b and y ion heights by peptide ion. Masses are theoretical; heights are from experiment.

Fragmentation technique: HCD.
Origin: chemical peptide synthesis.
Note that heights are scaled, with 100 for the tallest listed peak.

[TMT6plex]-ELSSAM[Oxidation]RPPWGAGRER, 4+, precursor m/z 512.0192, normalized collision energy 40
175.119 66 y1
259.146 4 y4(2+)
294.664 4 y5(2+)
304.162 10 y2
310.163 3 y8(3+)
323.175 9 y6(2+)
342.514 12 y9(3+)
359.213 70 b1
394.548 10 y10(3+)
416.215 12 y7(2+)
460.263 2 y3
464.741 68 y8(2+)
472.297 53 b2
510.771 7 b7(2+)
513.267 100 y9(2+)
517.284 5 y4
559.329 41 b3
581.305 1 b14(3+)
588.321 5 y5
591.318 5 y10(2+)
624.319 41 b15(3+)
645.343 21 y6
646.361 53 b4
717.398 32 b5
729.374 4 b11(2+)
831.422 12 y7
928.475 12 y8
1025.528 10 y9

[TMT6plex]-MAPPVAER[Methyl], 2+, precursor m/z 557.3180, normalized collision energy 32
189.135 91 y1
318.177 4 y2
341.698 4 y6(2+)
361.211 64 b1
389.214 3 y3
432.248 100 b2
488.283 2 y4
529.301 37 b3
585.336 10 y5
682.388 70 y6
725.422 21 b5
753.425 40 y7
796.459 20 b6
925.501 33 b7

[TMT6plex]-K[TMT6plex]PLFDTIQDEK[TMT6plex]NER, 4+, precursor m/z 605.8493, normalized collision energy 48
175.119 91 y1
259.159 2 y4(3+)
294.218 43 b1(2+)
304.162 11 y2
342.744 12 b2(2+)
388.235 9 y4(2+)
399.286 33 b3(2+)
418.204 11 y3
452.756 23 y5(2+)
472.820 15 b4(2+)
510.270 3 y6(2+)
530.334 100 b5(2+)
580.858 19 b6(2+)
587.428 33 b1
630.841 3 y8(2+)
637.400 2 b7(2+)
681.365 7 y9(2+)
758.942 3 b9(2+)
775.462 6 y4
797.565 3 b3
812.412 4 y11(2+)
904.505 16 y5
917.481 3 y13(2+)
1019.532 5 y6
1059.660 4 b5
1147.590 6 y7
1361.722 3 y9

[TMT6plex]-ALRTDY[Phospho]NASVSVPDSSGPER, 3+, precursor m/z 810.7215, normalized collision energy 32
175.119 13 y1
285.700 4 b3(2+)
301.207 3 b1
336.224 2 b4(2+)
393.737 25 b5(2+)
401.214 1 y3
414.291 1 b2
422.693 22 y8(2+)
458.236 4 y4
472.228 2 y9(2+)
515.252 5 b6(2+)
515.744 4 y10(2+)
545.268 3 y5
570.393 2 b3
572.273 11 b7(2+)
607.792 19 b8(2+)
608.794 5 y12(2+)
632.300 47 y6
651.308 19 b9(2+)
700.842 15 b10(2+)
701.334 18 y14(2+)
744.358 23 b11(2+)
747.327 7 y7
793.893 8 b12(2+)
844.380 100 y8
899.932 5 b14(2+)
943.448 7 y9
1030.480 26 y10
1128.523 2 b19(2+)
1129.548 8 y11
1214.577 2 b8
1216.580 4 y12
1287.618 2 y13

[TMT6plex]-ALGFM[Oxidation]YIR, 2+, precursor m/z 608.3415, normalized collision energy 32
175.119 100 y1
301.207 50 b1
414.291 25 b2
618.381 50 b4
765.417 50 b5
928.480 25 b6

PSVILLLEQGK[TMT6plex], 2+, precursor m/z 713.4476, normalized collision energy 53
185.092 100 b2
284.160 74 b3
376.276 21 y1
397.245 20 b4
433.297 29 y2
510.329 2 b5
561.356 11 y3
690.398 7 y4
803.482 4 y5

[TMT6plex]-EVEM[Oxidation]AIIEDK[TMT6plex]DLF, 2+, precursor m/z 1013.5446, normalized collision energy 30
359.213 47 b1
458.281 35 b2
587.324 42 b3
734.359 14 b4
751.455 74 y4
805.396 21 b5
816.950 16 b10(2+)
866.482 32 y5
874.463 100 b11(2+)
918.480 27 b6
931.005 47 b12(2+)
995.525 40 y6
1031.564 22 b7
1108.609 51 y7
1160.607 12 b8
1221.693 24 y8
1275.634 31 b9
1292.730 26 y9
1439.765 10 y10
1568.808 7 y11
1667.876 11 y12

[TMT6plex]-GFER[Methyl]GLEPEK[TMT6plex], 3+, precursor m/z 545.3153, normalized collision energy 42
287.192 12 b1
301.689 22 y3(2+)
367.213 10 b4(2+)
376.276 56 y1
395.724 6 b5(2+)
434.260 19 b2
452.266 7 b6(2+)
505.318 33 y2
516.787 37 b7(2+)
536.322 13 y7(2+)
563.303 33 b3
565.314 6 b8(2+)
602.371 100 y3
629.835 10 b9(2+)
674.377 5 y9(2+)
731.414 24 y4
733.419 2 b4
844.498 9 y5
901.519 11 y6
1032.568 6 b7

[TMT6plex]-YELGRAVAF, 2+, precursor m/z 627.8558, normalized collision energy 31
166.086 25 y1
237.123 38 y2
393.234 25 b1
424.745 59 b5(2+)
460.264 17 b6(2+)
509.798 61 b7(2+)
522.276 58 b2
545.316 100 b8(2+)
563.330 6 y5
620.352 28 y6
635.360 34 b3
692.382 15 b4
733.436 65 y7
862.478 62 y8
1018.588 6 b7

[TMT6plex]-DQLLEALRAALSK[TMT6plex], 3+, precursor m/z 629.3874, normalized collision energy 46
345.197 100 b1
376.276 18 y1
463.308 28 y2
473.256 21 b2
529.848 12 y8(2+)
576.392 17 y3
584.848 4 b8(2+)
586.340 25 b3
647.429 14 y4
699.424 14 b4
707.453 2 y11(2+)
718.466 20 y5
771.482 21 y12(2+)
828.466 19 b5
899.504 13 b6

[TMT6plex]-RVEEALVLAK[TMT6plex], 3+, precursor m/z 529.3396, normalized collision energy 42
193.639 4 b1(2+)
307.695 12 b3(2+)
372.216 47 b4(2+)
376.276 47 y1
386.271 3 b1
407.735 58 b5(2+)
447.313 100 y2
464.277 61 b6(2+)
513.811 27 b7(2+)
560.397 79 y3
570.353 6 b8(2+)
614.382 5 b3
659.465 25 y4
743.425 22 b4
772.549 4 y5
814.462 35 b5
843.586 2 y6
927.546 41 b6
1026.615 13 b7
1139.699 2 b8
1210.736 1 b9

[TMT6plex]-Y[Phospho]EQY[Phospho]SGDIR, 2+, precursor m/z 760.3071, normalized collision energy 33
175.119 15 y1
288.203 100 y2
403.230 1 y3
460.251 2 y4
473.200 6 b1
547.283 3 y5
602.242 5 b2
730.301 4 b3
790.313 1 y6
973.331 4 b4
1060.363 2 b5
1117.384 1 b6
1232.411 39 b7
1345.495 3 b8

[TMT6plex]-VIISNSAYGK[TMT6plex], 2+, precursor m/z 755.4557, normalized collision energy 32
329.239 100 b1
376.276 19 y1
433.297 40 y2
442.323 90 b2
555.407 57 b3
591.340 1 y9(2+)
596.361 38 y3
642.439 21 b4
667.398 22 y4
754.430 25 y5
756.482 17 b5
843.514 17 b6
868.473 25 y6
914.551 20 b7
955.505 75 y7
1068.589 62 y8
1077.614 21 b8
1134.636 8 b9
1181.673 67 y9